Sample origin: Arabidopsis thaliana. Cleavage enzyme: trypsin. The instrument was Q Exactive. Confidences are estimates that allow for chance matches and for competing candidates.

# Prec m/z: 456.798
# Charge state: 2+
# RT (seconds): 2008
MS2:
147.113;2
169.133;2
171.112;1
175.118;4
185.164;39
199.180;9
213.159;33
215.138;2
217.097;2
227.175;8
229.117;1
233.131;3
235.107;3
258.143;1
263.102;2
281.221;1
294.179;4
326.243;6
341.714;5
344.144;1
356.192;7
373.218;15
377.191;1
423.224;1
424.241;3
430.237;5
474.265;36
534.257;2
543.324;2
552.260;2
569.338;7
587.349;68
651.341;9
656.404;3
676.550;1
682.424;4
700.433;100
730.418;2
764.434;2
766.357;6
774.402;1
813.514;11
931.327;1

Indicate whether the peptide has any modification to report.
No modifications to list.

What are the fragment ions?
175.118 -> y1, 373.218 -> y3, 474.265 -> y4, 587.349 -> y5, 294.179 -> y5 2+, 700.433 -> y6, 813.514 -> y7, 213.159 -> b2, 326.243 -> b3, 356.192 -> y3-NH3, 569.338 -> y5-H2O, 682.424 -> y6-H2O, 341.714 -> y6-H2O 2+, 185.164 -> a2, 199.180 -> int(LI-CO), 215.138 -> int(LT), 227.175 -> int(LI)

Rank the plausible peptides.
VLILTPTR [99%]

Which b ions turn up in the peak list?
b2 and b3.

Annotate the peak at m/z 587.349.
mz=587.349; ion=y5; description=the last 5 residues (LTPTR), charge 1+